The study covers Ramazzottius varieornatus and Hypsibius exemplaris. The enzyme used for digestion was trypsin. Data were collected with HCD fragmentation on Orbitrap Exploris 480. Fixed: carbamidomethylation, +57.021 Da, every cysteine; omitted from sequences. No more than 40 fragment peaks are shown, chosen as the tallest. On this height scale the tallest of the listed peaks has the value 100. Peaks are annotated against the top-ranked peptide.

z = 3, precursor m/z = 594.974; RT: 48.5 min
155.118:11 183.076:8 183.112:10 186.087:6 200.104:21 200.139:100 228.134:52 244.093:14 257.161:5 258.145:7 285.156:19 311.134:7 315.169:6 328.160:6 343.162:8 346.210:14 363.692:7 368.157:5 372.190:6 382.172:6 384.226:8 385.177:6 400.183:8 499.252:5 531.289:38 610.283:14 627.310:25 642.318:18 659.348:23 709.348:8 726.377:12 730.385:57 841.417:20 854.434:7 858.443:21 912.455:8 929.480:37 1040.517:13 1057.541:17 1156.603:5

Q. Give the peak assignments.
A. 346.210 y3+, 531.289 y5+, 659.348 y6+, 730.385 y7+, 858.443 y8+, 929.480 y9+, 1057.541 y10+, 1156.603 y11+, 228.134 b2+, 285.156 b3+, 384.226 b4+, 499.252 b5+, 627.310 b7+, 726.377 b8+, 854.434 b9+, 258.145 y2-NH3+, 642.318 y6-NH3+, 841.417 y8-NH3+, 912.455 y9-NH3+, 1040.517 y10-NH3+, 610.283 b7-NH3+, 709.348 b8-NH3+, 200.139 a2+, 257.161 a3+, 186.087 int QG, 200.104 int QA, 244.093 int N[Deamidated]GA, 328.160 int QAQ, 343.162 int VN[Deamidated]GA

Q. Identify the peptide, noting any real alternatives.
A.
* NIGVN[Deamidated]GAVQAQAQGQAQK (secure, 98%)